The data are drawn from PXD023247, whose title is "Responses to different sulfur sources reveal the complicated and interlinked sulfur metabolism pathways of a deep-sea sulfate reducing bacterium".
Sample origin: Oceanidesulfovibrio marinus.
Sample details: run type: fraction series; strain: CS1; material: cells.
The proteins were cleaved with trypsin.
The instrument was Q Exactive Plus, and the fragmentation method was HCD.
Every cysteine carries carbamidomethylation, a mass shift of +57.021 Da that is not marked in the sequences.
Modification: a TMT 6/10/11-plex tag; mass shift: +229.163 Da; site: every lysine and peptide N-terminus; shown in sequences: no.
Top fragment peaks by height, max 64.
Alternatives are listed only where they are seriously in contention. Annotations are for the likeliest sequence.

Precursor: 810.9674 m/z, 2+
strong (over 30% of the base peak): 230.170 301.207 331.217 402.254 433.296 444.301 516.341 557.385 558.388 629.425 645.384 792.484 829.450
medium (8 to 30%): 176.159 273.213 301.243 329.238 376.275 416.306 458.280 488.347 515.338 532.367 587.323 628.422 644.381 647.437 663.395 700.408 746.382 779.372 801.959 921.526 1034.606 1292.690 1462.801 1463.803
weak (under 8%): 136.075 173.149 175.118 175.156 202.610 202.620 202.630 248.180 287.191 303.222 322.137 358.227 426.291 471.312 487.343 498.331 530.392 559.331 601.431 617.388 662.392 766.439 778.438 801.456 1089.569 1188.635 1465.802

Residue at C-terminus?
Lysine, written K.

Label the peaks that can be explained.
| m/z | ion |
|---|---|
| 376.275 | y1 +K |
| 433.296 | y2 +G |
| 532.367 | y3 +V |
| 792.484 | y5 +PY |
| 921.526 | y6 +E |
| 1034.606 | y7 +L |
| 1292.690 | y9 +EE |
| 329.238 | b1 +V |
| 458.280 | b2 +E |
| 587.323 | b3 +E |
| 700.408 | b4 +L |
| 829.450 | b5 +E |
| 1089.569 | b7 +PY |
| 1188.635 | b8 +V |
| 515.338 | y3-17 |
| 301.243 | a1 |
| 559.331 | a3 |
| 801.456 | a5 |
| 801.959 | parent-18^2 |
| 136.075 | immonium Y |
| 230.170 | cleaved tag |

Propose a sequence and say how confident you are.
VEELEPYVGK, 0.99

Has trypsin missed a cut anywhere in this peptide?
None were missed.

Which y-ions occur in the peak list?
y1, y2, y3, y5, y6, y7 and y9.